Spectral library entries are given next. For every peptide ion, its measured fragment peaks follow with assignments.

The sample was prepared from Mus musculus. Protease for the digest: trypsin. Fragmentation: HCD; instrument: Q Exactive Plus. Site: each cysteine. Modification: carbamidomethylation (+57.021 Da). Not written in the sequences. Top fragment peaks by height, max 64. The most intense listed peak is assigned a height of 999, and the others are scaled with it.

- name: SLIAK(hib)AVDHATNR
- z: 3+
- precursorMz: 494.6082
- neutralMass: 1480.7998
# m/z|Int.|label
110.0717|180|H immonium
120.0810|163|
129.1024|130|
130.0864|85|
133.0611|178|
136.0762|103|
147.1134|120|
152.1071|110|
157.1340|61|internal IA-CO
159.0768|217|
170.1181|538|
173.1289|999|a2+
173.4867|55|
175.1194|86|y1+
185.1286|32|internal IA
187.0718|48|
187.1447|303|
199.1825|47|
201.1240|273|b2+
215.1387|76|
243.1357|70|
246.0907|34|
253.0948|48|internal DH
258.1813|86|internal AK(hib)-CO
269.1502|47|
286.1769|177|internal AK(hib)
294.1839|43|
299.6580|44|y5++
301.1310|108|
351.2083|32|
352.2009|35|
357.1693|34|y6++
357.2159|125|internal AK(hib)A
381.2145|36|
390.2113|59|y3+
399.2636|97|internal IAK(hib)
406.7060|66|y7++
408.2257|148|
442.2235|137|y8++
443.2334|102|y4-H2O+
461.2483|144|y4+
512.2540|78|
530.2700|64|
539.2676|120|
549.2902|238|y9++
566.8094|42|
567.3009|32|
575.8040|41|y10-H2O++
580.3090|32|
584.8087|248|y10++
598.3081|426|y5+
625.3320|37|
641.3585|77|
652.3549|41|
658.3925|41|
708.3766|38|
713.3329|292|y6+
812.4047|275|y7+
829.3923|48|
865.4308|34|y8-H2O+
883.4427|516|y8+
1097.5591|76|
1098.5825|32|
1168.6095|33|y10+
//
Probability: 90%

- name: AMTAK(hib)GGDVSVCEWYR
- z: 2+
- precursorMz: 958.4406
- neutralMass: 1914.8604
# m/z|Int.|label
127.0870|106|
133.0432|21|C(cam) immonium
136.0760|35|Y immonium
145.0977|31|internal TA-CO
147.5058|34|
152.1074|88|
170.1181|503|
173.0930|32|internal TA
173.4778|50|
175.0909|185|a2+
175.1190|142|y1+
187.1447|230|
203.0855|183|b2+
215.0851|32|internal MT-H2O
219.1143|47|
233.0960|26|internal MT
258.1823|39|internal AK(hib)-CO
260.1077|37|internal VC
267.1177|29|
268.1664|22|
269.1503|20|
272.1611|21|internal K(hib)G
286.1227|269|b3-H2O+
286.1760|93|internal AK(hib)
290.0818|42|internal CE
303.1493|24|
304.1334|184|b3+
314.1191|26|
321.1571|28|y2-NH3+
329.1644|53|
338.1837|81|y2+
343.1987|35|internal AK(hib)G
357.1607|126|b4-H2O+
357.2138|22|
369.2148|43|internal TAK(hib)-H2O
371.1930|24|
374.1877|26|
375.1737|29|b4+
387.2241|91|internal TAK(hib)
444.2061|66|
458.2634|46|
470.3365|25|
476.1655|40|
500.2560|21|
507.2412|32|y3-NH3+
524.2619|124|y3+
543.2834|29|
571.2969|25|b5-H2O+
653.3050|60|y4+
660.8431|72|
813.3392|193|y5+
814.3306|65|
912.4064|91|y6+
999.4388|302|y7+
1098.5061|326|y8+
1134.5637|24|
1213.5244|92|y9+
1270.5577|209|y10+
1309.5513|38|
1327.5776|999|y11+
1541.7101|190|y12+
1612.7570|65|y13+
1613.7251|44|
1713.7888|29|y14+
//
Probability: 90%

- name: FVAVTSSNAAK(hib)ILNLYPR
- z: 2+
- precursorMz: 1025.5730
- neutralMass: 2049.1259
# m/z|Int.|label
110.0711|38|
120.0810|364|F immonium
129.1017|32|
136.0762|33|Y immonium
143.1179|111|internal VA-CO
170.1176|86|
171.1130|118|internal VA
173.4840|134|
175.1195|165|y1+
187.1438|58|
201.1233|71|internal VT
219.1500|639|a2+
227.1033|36|
247.1448|999|b2+
247.1747|38|
254.1506|59|
255.1454|135|y2-NH3+
270.1818|40|internal VAV
272.1718|423|y2+
273.1655|41|
318.1399|45|
318.1820|723|b3+
341.2213|46|internal ILN
389.2550|115|
418.2118|37|y3-NH3+
419.2314|38|
435.2366|304|y3+
461.2012|51|
473.2771|43|
480.2393|33|
498.2602|39|
532.2471|41|
548.3213|128|y4+
560.2560|34|
631.3064|53|
645.3330|57|y5-NH3+
656.3276|32|
662.3666|250|y5+
702.3534|38|
707.3443|51|
739.4700|34|
775.4507|334|y6+
777.4456|32|
877.4590|33|
882.4030|33|
888.5308|363|y7+
1102.6664|326|y8+
1173.7040|462|y9+
1244.7401|282|y10+
1256.9772|35|
1358.7788|220|y11+
1360.8033|44|
1428.7677|47|
1445.8167|287|y12+
1515.8210|43|y13-NH3+
1532.8467|328|y13+
1534.8741|94|
1589.8805|32|
1617.8862|69|
1633.8900|357|y14+
1643.1504|33|
1732.9602|48|y15+
1804.0078|37|y16+
1935.9835|70|
//
Probability: 90%